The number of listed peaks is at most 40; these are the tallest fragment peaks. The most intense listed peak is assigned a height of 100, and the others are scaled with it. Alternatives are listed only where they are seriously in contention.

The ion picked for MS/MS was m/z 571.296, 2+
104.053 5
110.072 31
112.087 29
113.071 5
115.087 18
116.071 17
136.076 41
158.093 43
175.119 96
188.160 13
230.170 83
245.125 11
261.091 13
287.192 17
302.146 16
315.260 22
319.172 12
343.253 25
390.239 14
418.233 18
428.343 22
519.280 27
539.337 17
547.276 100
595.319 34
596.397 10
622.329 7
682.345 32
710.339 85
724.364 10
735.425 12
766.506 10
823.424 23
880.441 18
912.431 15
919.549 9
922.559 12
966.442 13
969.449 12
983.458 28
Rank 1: (+229.16)-GMEYLGSR - almost certain
Modifications: a TMT 6/10/11-plex tag on the N-terminus
Theoretical neutral mass: 1140.5800 Da
Share of listed intensity explained: 71%
Backbone bonds with an ion: 7 of 7
Protein match: Tyrosine-protein kinase JAK3 (JAK3, P52333)
Protein positions: 936-943
Observed mass: 1140.577 Da
Order not shown by the fragments: none
Fragment matches:
175.119  y1
319.172  y3
595.319  y5
724.364  y6
287.192  b1
418.233  b2
547.276  b3
710.339  b4
823.424  b5
880.441  b6
158.093  y1-17
245.125  y2-17
302.146  y3-17
390.239  a2
519.280  a3
682.345  a4
261.091  internal ME
104.053  immonium M
112.087  immonium R-17
136.076  immonium Y
230.170  cleaved tag

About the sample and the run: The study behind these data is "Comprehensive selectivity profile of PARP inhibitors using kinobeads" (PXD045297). Organism(s): Homo sapiens. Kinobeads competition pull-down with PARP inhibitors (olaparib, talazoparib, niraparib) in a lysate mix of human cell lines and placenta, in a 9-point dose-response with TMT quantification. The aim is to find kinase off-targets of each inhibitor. The peptides come from proteins digested with trypsin.